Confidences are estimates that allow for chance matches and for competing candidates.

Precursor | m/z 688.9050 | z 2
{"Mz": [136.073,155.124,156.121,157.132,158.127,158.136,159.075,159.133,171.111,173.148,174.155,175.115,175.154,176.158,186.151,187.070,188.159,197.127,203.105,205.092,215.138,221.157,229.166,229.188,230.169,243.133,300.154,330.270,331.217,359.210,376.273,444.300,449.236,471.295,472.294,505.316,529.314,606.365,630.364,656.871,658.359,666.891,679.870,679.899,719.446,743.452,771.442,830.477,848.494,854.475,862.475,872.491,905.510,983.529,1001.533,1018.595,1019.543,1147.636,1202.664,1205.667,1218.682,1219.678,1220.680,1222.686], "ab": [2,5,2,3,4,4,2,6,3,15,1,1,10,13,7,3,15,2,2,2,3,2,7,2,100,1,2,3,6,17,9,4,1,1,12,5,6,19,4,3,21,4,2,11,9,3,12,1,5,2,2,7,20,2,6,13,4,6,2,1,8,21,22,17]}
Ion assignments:
  230.169 cleaved tag
  300.154 internal IGE
  331.217 a_1
  359.210 b_1
  376.273 y_1
  444.300 a_2
  472.294 b_2
  505.316 y_2
  529.314 b_3
  606.365 y_3
  630.364 a_4
  658.359 b_4
  679.899 precursor-H2O++
  719.446 y_4
  743.452 a_5
  771.442 b_5
  830.477 y_5-H2O
  848.494 y_5
  854.475 b_6-H2O
  872.491 b_6
  905.510 y_6
  983.529 b_7-H2O
  1001.533 b_7
  1018.595 y_7
Putative peptide: [+229.1629]-EIGEITEK[+229.1629]
Chance of being right: 99%
Modified residues: a TMT 6/10/11-plex tag on the N-terminus and a TMT 6/10/11-plex tag on K8
Formula: C55[13C]8H107N11[15N]2O20
Matched intensity: 58%
Source protein: Alpha-soluble NSF attachment protein (HaLaN_16766, A0A699ZJL2)
Residues: 117-124
Order not fixed by the main ion series: none

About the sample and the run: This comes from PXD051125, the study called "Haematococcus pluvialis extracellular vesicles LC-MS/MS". Conditions of this sample: organism: Haematococcus pluvialis; material: extracellular vesicles from culture medium; treatment: high light (350 µmol/m2/s) and sodium acetate (45 mM) stress; extract: exosome protein extraction kit, tryptic peptides; method: TMT labelling, HPLC fractionation, LC-MS/MS. The digest was prepared with trypsin.